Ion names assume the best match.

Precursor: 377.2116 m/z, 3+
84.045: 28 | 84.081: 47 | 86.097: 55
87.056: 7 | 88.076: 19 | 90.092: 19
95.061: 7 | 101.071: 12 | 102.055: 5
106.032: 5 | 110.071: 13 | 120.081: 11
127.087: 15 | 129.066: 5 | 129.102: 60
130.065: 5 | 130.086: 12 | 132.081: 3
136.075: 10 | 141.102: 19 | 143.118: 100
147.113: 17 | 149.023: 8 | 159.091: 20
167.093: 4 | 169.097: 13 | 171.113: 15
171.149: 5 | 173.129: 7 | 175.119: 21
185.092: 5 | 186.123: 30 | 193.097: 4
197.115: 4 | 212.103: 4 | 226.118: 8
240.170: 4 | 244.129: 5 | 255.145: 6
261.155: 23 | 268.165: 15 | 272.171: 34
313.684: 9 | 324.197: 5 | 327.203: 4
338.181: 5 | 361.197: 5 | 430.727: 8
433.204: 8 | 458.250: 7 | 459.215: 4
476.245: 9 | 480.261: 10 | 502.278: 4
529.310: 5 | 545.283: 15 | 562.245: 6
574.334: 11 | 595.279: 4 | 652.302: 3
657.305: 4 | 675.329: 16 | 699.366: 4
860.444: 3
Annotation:
84.045,imm E-H2O
84.081,imm K-NH3
86.097,imm L/I
87.056,imm N
102.055,imm E
129.102,y1-H2O
130.086,y1-NH3
143.118,a2
147.113,y1
171.113,b2
244.129,y2-NH3
261.155,y2
430.727,y7 2+
433.204,y4
480.261,y8 2+
562.245,y5
675.329,y6
860.444,y7
Best hit: AVVK(+57.02)LEGDNK
P(correct): 85%
Also possible: none
Modified residues: carbamidomethylation on K4
Elemental formula: C48H84N14O17
Theoretical neutral mass: 1128.6139 Da
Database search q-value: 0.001
Order taken from the database: A1-V2, G7-D8

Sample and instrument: Sample details: genotype: wild type; material: liver. enzyme=trypsin. Precursor fragmentation: HCD.